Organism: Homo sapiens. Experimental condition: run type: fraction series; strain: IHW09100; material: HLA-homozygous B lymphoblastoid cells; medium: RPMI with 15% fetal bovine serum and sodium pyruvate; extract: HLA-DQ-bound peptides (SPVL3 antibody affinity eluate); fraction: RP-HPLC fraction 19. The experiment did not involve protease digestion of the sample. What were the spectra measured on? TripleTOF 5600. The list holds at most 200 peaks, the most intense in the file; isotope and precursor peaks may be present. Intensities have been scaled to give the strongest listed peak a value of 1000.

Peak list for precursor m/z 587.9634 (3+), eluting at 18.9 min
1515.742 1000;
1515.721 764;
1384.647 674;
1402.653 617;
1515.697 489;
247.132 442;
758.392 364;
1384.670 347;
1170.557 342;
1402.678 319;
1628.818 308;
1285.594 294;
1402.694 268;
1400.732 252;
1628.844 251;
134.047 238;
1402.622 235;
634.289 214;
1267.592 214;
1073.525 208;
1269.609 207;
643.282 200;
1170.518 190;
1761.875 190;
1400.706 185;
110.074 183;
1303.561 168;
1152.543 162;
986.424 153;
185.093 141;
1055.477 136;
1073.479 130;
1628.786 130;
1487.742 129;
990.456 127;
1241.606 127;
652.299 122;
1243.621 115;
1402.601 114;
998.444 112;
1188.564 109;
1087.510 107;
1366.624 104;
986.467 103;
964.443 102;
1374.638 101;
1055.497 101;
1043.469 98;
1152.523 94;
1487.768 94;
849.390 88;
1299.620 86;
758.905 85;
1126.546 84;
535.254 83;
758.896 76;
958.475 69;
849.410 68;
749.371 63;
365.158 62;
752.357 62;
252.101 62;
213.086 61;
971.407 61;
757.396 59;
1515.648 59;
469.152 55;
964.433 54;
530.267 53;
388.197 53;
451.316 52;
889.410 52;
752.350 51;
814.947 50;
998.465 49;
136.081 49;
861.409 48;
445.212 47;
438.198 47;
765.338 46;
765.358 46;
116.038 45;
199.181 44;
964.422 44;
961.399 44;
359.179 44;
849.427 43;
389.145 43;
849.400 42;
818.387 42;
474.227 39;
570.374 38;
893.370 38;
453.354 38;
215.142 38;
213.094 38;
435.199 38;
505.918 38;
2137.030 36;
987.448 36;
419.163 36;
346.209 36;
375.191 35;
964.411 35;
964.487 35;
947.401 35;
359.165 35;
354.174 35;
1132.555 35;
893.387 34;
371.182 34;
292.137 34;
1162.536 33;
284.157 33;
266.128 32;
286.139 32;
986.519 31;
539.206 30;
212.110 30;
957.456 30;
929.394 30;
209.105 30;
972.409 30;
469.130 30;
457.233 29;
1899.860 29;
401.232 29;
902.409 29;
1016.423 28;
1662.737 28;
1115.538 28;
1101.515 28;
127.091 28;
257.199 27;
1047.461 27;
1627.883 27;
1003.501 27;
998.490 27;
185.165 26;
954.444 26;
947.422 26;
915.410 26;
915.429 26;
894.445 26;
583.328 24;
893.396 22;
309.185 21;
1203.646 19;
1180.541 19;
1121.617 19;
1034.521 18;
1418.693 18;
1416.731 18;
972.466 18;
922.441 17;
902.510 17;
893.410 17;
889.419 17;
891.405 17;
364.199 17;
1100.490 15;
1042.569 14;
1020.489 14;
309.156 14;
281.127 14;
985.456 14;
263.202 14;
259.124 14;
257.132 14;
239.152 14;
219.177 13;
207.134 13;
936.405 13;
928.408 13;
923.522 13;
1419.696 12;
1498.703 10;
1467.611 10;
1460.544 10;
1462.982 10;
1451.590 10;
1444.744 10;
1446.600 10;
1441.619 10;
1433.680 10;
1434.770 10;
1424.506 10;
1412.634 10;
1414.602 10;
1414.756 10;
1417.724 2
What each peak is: 134.047 y(1) +D, 247.132 y(2) +I, 213.086 b(2) +DP, 765.338 b(7), 893.370 b(8) +Q, 964.422 b(9) +A, 1101.515 b(10) +H, 1303.561 b(12) +TT, 652.299 b(12)^2+, 1402.653 b(13) +V, 1515.742 b(14) +I, 758.392 b(14)^2+, 1628.818 b(15) +I, 814.947 b(15)^2+, 116.038 y(1)-H2O, 252.101 b(3)-H2O, 438.198 b(8)-H2O^2+, 947.401 b(9)-NH3, 1285.594 b(12)-H2O, 643.282 b(12)-H2O^2+, 1384.647 b(13)-H2O, 1498.703 b(14)-NH3, 749.371 b(14)-H2O^2+, 185.093 a(2), 1487.742 a(14), 1761.875 p, 359.179 int. PNF, 474.227 int. HQAH, 110.074 immonium H, 758.896 b(14)^2+ 13C, 758.905 b(14)^2+ 13C
Call: DPGPNFHQAHTTVIID
How sure: secure
Lower-ranked matches: none close
PTMs: none; Molecular formula: C78H116N22O25; Theoretical neutral mass: 1760.8482 Da; Intensity explained: 35%; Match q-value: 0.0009; From protein: All-trans retinoic acid-induced differentiation factor (ATRAID, Q6UW56); Location: 84-99; Taxon: Homo sapiens; Measured neutral mass: 1760.868 Da